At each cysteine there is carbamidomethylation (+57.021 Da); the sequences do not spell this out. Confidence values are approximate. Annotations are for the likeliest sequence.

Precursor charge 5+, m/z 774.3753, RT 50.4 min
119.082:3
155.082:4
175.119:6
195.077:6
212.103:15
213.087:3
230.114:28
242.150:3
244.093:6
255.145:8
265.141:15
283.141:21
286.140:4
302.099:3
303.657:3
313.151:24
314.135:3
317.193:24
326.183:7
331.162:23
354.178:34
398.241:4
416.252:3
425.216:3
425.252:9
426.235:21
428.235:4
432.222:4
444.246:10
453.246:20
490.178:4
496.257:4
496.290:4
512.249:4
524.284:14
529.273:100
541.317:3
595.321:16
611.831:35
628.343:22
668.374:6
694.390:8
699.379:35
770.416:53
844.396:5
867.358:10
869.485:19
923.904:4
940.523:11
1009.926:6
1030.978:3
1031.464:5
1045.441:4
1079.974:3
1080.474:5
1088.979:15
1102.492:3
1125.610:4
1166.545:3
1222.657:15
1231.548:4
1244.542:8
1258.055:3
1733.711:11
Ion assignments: 175.12 -> y1; 317.19 -> y3; 432.22 -> y4; 529.27 -> y5; 265.14 -> y5^2; 628.34 -> y6; 699.38 -> y7; 770.42 -> y8; 869.49 -> y9; 940.52 -> y10; 1125.61 -> y13; 1222.66 -> y14; 611.83 -> y14^2; 668.37 -> y15^2; 230.11 -> b2; 331.16 -> b3; 444.25 -> b4; 844.40 -> b15^2; 1031.46 -> b19^2; 1088.98 -> b20^2; 1231.55 -> b23^2; 512.25 -> y5-NH3; 212.10 -> b2-H2O; 213.09 -> b2-NH3; 313.15 -> b3-H2O; 314.14 -> b3-NH3; 426.24 -> b4-H2O; 1079.97 -> b20-H2O^2; 1080.47 -> b20-NH3^2; 1258.06 -> b24-H2O^2; 416.25 -> a4; 155.08 -> PG internal; 242.15 -> AAV internal; 244.09 -> EN internal; 283.14 -> PGGA internal; 286.14 -> DLG internal; 302.10 -> ADD internal; 354.18 -> PGGAA internal; 453.25 -> PGGAAV internal
Possible sequences: {"TQTLPSENSEESRVESTADDLGDALPGGAAVAAVPDAAR": "99%"}
Precursor error: -0.1 ppm | Share of listed intensity explained: 80% | Organism: Homo sapiens | Measured neutral mass: 3866.840 Da | Order not fixed by the main ion series: T1-Q2, P5-E15, S16-D19, L21-D23, G27-A29

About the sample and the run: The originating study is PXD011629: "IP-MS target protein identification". Sample details: material: SDS-PAGE gel band of immunoprecipitate; treatment: immunoprecipitation with monoclonal antibody; extract: antibody pull-down, in-gel digest. The proteins were cleaved with trypsin. Fragmentation mode: HCD.